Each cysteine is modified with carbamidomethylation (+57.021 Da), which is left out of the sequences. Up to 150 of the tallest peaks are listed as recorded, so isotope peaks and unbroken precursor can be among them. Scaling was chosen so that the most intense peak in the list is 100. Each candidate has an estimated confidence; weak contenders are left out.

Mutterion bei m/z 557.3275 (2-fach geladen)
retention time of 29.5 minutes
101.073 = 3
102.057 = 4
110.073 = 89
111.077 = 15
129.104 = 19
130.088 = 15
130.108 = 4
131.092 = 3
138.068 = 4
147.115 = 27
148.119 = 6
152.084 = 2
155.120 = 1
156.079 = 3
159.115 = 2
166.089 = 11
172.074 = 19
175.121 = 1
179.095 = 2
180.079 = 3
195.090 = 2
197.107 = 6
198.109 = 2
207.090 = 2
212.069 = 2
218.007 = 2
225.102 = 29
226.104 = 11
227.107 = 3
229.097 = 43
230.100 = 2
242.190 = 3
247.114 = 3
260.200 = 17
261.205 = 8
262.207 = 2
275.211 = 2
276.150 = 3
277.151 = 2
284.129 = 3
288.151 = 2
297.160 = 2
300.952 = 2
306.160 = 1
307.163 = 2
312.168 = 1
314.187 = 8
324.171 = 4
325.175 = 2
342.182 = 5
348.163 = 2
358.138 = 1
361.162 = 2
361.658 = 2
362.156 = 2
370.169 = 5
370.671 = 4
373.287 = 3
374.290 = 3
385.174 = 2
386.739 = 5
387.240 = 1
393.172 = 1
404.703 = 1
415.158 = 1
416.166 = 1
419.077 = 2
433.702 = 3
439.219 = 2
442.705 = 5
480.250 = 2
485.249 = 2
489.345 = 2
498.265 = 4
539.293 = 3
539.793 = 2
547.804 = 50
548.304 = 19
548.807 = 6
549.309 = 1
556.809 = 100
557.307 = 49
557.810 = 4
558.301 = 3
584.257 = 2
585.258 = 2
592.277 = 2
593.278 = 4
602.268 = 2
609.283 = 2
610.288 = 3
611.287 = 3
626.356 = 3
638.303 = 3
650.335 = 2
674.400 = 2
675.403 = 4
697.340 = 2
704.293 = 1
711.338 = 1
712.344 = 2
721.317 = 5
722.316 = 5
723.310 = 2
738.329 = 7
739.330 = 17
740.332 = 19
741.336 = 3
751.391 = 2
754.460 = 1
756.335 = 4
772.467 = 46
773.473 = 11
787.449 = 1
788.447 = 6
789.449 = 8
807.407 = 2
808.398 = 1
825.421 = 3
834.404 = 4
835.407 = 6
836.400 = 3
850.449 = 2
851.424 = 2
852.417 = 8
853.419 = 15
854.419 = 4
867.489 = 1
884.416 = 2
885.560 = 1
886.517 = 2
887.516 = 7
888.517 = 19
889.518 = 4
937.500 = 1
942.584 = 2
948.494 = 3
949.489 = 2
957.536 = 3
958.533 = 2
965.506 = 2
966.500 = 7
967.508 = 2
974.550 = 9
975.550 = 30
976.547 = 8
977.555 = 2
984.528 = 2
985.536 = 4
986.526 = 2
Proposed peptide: NGGIPADTLKK (confident, 99%)
Elemental formula: C48H84N14O16
Theoretical neutral mass: 1112.6190 Da
Precursor mass error: +19.3 ppm
Bonds covered: 6 of 10
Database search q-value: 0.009
Protein: DNA topoisomerase 4 subunit B (parE, A0AAW8RG15)
Location: 149-159
Neutral mass: 1112.640 Da
Stretches of unproven order: N1-G2, P5-D7, T8-L9
Assigned peaks: y1-H2O (129.104) | y1-NH3 (130.088) | y1-H2O isotope (130.108) | y1-NH3 isotope (131.092) | y1 (147.115) | y1 isotope (148.119) | b2 (172.074) | b3-NH3 (212.069) | b3 (229.097) | b3 isotope (230.100) | y2 (275.211) | internal-PAD (284.129) | a4 (314.187) | b4-H2O (324.171) | b4-H2O isotope (325.175) | b4 (342.182) | internal-PADT (385.174) | y7^2+ (386.739) | y7^2+ isotope (387.240) | y4 (489.345) | internal-PADTL (498.265) | internal-PADTLK (626.356) | y7-H2O (754.460) | y7 (772.467) | y7 isotope (773.473) | y8 (885.560) | y9 (942.584)
Probable second peptide in the scan: HSVNGNEILK [z=2] - b2 (225.102) | y2 (260.200) | y3 (373.287) | b6 (609.283) | b7 (738.329) | y8 (886.517)

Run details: Sample conditions: material: bacterial cells; medium: meat simulation medium; time: exponential growth phase. Digestion of the proteins employed trypsin. The instrument was Q Exactive HF-X, and the fragmentation method was HCD.